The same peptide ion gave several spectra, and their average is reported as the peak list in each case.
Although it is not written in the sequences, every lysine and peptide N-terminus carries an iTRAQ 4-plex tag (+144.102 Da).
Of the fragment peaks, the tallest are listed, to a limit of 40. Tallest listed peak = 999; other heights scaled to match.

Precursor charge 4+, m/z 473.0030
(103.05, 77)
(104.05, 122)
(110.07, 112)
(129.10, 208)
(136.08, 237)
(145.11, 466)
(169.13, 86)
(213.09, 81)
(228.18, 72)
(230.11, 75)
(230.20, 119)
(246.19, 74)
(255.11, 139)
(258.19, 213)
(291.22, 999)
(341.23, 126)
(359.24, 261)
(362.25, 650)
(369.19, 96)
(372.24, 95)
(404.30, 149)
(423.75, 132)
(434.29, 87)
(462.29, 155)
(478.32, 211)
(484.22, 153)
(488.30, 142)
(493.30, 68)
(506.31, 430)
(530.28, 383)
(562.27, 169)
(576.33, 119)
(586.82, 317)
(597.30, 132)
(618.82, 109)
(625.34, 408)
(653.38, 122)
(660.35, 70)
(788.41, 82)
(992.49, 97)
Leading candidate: ITFFIDRPDM[Oxidation]MAK
Confidence: highly likely
Runners-up: ITFFIDRPDMM[Oxidation]AK - less likely
Localization is not certain.
Modified residues: oxidation on M10; Chemical formula: C80[13C]6H137N19[15N]2O22S2; Theoretical neutral mass: 1887.9830 Da; Share of listed intensity explained: 75%; Protein's organism: Plasmodium falciparum; Order not fixed by the main ion series: D6-D9
What each peak is for the first candidate: 104.05: immonium M, 145.11: intact tag, 213.09: internal-PD, 230.20: a1, 258.19: b1, 291.22: y1, 341.23: b2-H2O, 359.24: b2, 362.25: y2, 369.19: internal-DRP, 478.32: a3, 484.22: internal-DRPD, 488.30: b3-H2O, 493.30: y3, 506.31: b3, 530.28: y8-CH4SO^2+, 562.27: y8^2+, 576.33: y4-CH4SO, 586.82: y9-CH4SO^2+, 618.82: y9^2+, 625.34: b9^2+, 653.38: b4, 788.41: y6-CH4SO

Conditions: Species of origin: Plasmodium falciparum. The spectra were recorded with HCD fragmentation.